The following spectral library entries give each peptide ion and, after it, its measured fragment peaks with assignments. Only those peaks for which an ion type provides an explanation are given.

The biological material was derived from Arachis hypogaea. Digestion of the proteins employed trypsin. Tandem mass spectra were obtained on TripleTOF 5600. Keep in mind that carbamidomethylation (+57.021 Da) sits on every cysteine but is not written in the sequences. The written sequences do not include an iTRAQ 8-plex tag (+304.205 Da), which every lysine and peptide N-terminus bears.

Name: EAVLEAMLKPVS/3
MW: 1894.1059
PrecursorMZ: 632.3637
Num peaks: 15
302.171 66 y3
305.211 46 cleaved tag
434.251 84 b1
477.298 29 a2
505.295 53 b2
576.374 18 a3
604.354 100 b3
717.433 32 b4
734.477 20 y4
748.469 11 int(AMLK)
846.486 46 b5
917.514 31 b6
1048.569 13 b7
1161.641 11 b8
1593.952 29 b9
Estimated probability: 0.99

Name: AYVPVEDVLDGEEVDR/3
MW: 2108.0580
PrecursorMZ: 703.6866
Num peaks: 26
175.122 28 y1
229.120 4 int(VE)
245.079 5 int(ED)
273.123 7 y2-NH3
290.149 5 y2
302.100 5 int(DGE)
305.212 7 cleaved tag
344.150 5 y6-NH3 2+
348.258 5 a1
372.192 2 y3-NH3
376.250 59 b1
389.217 9 y3
441.201 37 int(PVED)
511.316 23 a2
518.255 10 y4
539.312 83 b2
610.382 17 a3
638.378 100 b3
647.301 3 y5
819.348 43 y7
834.514 4 b5
932.430 30 y8
1031.490 5 y9
1078.574 16 b7
1146.510 5 y10
1275.568 5 y11
Estimated probability: 0.99

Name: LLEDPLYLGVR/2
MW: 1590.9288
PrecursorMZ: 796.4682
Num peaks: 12
136.076 41 Y immonium
175.116 27 y1
305.209 29 cleaved tag
390.296 14 a1
418.299 45 b1
531.384 18 b2
775.450 23 b4
787.453 14 p-H2O 2+
817.503 100 y7
932.508 47 y8
1061.543 23 y9
1174.626 31 y10
Estimated probability: 0.99